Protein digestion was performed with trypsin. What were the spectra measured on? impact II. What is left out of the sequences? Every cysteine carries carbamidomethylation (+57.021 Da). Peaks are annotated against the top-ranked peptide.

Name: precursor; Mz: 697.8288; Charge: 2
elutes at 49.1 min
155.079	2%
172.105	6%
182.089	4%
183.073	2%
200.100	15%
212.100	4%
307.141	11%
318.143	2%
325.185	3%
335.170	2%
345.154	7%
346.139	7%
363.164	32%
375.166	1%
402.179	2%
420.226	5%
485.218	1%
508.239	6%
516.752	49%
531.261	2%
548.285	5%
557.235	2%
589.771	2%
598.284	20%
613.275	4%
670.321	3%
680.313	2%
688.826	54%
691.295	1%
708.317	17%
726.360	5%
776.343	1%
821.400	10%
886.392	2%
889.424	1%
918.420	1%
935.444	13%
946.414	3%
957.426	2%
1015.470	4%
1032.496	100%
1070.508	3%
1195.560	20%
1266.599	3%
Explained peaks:
- y2, 307.141
- y3, 420.226
- y4, 548.285
- y5, 708.317
- y6, 821.400
- y7, 935.444
- y8, 1032.496
- y8++, 516.752
- y9, 1195.560
- y9++, 598.284
- y10, 1266.599
- b3, 363.164
- y4-NH3, 531.261
- y5-NH3, 691.295
- y7-NH3, 918.420
- y8-NH3, 1015.470
- y8-NH3++, 508.239
- y9-NH3++, 589.771
- b3-H2O, 345.154
- b3-NH3, 346.139
- b5-NH3, 557.235
- b6-NH3, 670.321
- b8-H2O, 957.426
- b9-H2O, 1070.508
- a3, 335.170
- parent-H2O++, 688.826
- int(PNL), 325.185
- int(YPN), 375.166
- int(LCQ), 402.179
- int(PNLC), 485.218
- int(PNLCQ), 613.275
- int(PNLCQL), 726.360
Hits:
1. QAYPNLCQLCK, 99%
Molecular formula: C59H95N17O18S2 | Theoretical neutral mass: 1393.6482 Da | Precursor error: -3.7 ppm | Share of listed intensity explained: 90% | Bond coverage: 9 of 10 | Measured neutral mass: 1393.643 Da | Order taken from the database: C10-K11